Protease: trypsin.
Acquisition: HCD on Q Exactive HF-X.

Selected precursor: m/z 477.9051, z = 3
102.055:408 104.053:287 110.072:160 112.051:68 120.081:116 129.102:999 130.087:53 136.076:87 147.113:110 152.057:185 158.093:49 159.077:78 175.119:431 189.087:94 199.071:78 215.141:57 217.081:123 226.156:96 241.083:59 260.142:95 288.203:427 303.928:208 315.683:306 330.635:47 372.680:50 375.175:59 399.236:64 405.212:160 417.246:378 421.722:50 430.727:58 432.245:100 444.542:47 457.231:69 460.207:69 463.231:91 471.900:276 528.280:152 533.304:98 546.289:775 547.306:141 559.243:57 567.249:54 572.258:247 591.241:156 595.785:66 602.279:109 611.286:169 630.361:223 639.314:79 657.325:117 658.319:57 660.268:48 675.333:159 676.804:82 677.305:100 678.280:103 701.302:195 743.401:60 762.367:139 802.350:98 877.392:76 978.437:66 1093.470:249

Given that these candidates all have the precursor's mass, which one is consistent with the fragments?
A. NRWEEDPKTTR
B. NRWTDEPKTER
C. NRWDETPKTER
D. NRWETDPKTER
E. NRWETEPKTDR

C, peptide NRWDETPKTER.

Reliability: near certain
Interpreted peaks:
102.055 immonium E
158.093 y1-NH3+
175.119 y1+
315.683 y5++
405.212 y3+
421.722 y7-H2O++
430.727 y7++
457.231 b3+
471.900 p-H2O+++
533.304 y4+
572.258 b4+
630.361 y5+
701.302 b5+
802.350 b6+